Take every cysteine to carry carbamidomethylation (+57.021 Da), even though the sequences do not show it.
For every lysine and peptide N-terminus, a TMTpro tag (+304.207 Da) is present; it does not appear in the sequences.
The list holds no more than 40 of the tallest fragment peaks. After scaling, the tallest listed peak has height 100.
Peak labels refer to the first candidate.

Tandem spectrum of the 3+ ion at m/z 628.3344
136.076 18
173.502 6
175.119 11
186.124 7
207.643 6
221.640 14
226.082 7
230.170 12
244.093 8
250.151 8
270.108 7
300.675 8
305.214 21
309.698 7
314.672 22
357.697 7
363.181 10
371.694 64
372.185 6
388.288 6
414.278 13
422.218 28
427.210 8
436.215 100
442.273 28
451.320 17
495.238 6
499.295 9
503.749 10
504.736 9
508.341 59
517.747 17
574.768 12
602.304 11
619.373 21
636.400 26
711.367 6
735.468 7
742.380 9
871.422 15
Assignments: immonium Y 136.076, b1++ 221.640, int EN-H2O 226.082, int EN 244.093, b2++ 250.151, whole tag 305.214, b3++ 314.672, b4-NH3++ 363.181, b4++ 371.694, a1 414.278, b5-H2O++ 427.210, b5++ 436.215, b1 442.273, y1 451.320, b2 499.295, y2 508.341, b6++ 517.747, b7++ 574.768, y3-NH3 619.373, y3 636.400, y4 735.468, b4 742.380, b5 871.422
Peptide: HGENEYNVQGK
Probability correct: 99%
Elemental formula: C69[13C]14H129N19[15N]4O26; Theoretical neutral mass: 1881.9830 Da; Intensity explained: 77%; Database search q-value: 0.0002; Protein's organism: Rattus norvegicus; Measured neutral mass: 1881.981 Da; Order not shown by the fragments: none

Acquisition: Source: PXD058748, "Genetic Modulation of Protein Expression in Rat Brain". The biological material was derived from Rattus norvegicus. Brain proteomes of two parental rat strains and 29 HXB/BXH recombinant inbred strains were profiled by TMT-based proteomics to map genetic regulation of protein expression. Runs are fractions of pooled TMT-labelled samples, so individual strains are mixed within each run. Sample conditions: material: whole brain. The proteins were cleaved with trypsin. Fragmentation by HCD; spectra measured on Orbitrap Fusion.